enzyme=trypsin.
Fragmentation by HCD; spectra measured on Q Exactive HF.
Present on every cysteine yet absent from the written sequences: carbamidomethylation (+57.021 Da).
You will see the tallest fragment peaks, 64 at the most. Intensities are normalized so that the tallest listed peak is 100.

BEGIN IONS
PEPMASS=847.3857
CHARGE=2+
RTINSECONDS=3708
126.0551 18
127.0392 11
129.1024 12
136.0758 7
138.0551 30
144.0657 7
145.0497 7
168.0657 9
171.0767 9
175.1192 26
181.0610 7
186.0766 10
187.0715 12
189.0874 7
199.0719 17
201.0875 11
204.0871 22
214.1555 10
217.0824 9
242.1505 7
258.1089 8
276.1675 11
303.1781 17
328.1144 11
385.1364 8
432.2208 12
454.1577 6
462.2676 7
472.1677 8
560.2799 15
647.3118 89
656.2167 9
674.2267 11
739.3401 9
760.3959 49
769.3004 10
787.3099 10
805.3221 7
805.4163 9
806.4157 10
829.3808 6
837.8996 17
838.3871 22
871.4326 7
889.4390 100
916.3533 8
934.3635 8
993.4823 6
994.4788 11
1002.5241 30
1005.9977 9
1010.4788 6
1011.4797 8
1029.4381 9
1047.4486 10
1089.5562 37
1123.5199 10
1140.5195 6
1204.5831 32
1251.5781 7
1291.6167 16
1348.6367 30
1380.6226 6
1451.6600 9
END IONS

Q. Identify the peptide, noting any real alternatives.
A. ESEGSDSIEISQEQR (confidence 0.99)

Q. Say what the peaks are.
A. 175.1192 y1, 187.0715 int EG, 189.0874 a2, 199.0719 b2-H2O, 217.0824 b2, 258.1089 int QE, 303.1781 y2, 328.1144 b3-H2O, 385.1364 b4-H2O, 432.2208 y3, 472.1677 b5-H2O, 560.2799 y4, 647.3118 y5, 674.2267 b7-H2O, 739.3401 y13^2, 760.3959 y6, 787.3099 b8-H2O, 805.3221 b8, 871.4326 y7-H2O, 889.4390 y7, 916.3533 b9-H2O, 934.3635 b9, 1002.5241 y8, 1029.4381 b10-H2O, 1047.4486 b10, 1089.5562 y9, 1204.5831 y10, 1291.6167 y11, 1348.6367 y12

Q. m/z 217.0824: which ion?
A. The ion b2 accounts for m/z 217.0824: the first 2 residues (ES), charge 1+.

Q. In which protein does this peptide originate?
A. Nesprin-1 (A0A8R2LZE5), residues 13920 to 13934; it is shared, with other genes numbering 8.

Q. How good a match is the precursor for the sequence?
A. The expected m/z is 847.3792, making the error +7.7 ppm.